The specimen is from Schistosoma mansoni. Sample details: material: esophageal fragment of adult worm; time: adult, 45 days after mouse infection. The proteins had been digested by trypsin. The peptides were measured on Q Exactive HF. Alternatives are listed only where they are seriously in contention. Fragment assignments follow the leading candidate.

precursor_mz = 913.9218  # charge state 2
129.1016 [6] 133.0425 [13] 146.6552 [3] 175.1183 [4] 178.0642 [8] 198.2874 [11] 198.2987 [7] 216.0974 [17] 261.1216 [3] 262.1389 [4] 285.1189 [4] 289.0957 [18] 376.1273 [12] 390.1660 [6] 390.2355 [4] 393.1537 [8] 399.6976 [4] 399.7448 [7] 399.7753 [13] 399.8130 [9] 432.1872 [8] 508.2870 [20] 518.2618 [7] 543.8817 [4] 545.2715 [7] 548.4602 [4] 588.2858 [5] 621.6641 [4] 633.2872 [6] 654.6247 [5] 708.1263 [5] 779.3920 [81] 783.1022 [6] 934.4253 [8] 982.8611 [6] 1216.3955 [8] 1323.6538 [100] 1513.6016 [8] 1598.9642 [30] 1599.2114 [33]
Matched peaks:
262.1389: y2
390.2355: y3
779.3920: y6
1323.6538: y11
216.0974: b2
376.1273: b3
129.1016: y1-H2O
261.1216: int PY
289.0957: int C[+57.0215]Q
390.1660: int PYE
432.1872: int PGYN
518.2618: int PYEK
545.2715: int PGYNI
633.2872: int PYEKD
133.0425: imm C(cam)
Ranking: {"TNC[+57.0215]QPGYNIPYEKDK": 0.90}
Calculated monoisotopic mass: 1825.8305 Da
Bonds covered: 6 of 14
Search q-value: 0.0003
Neutral mass: 1825.829 Da
Stretches of unproven order: T1-N2, P5-I9, P10-E12, D14-K15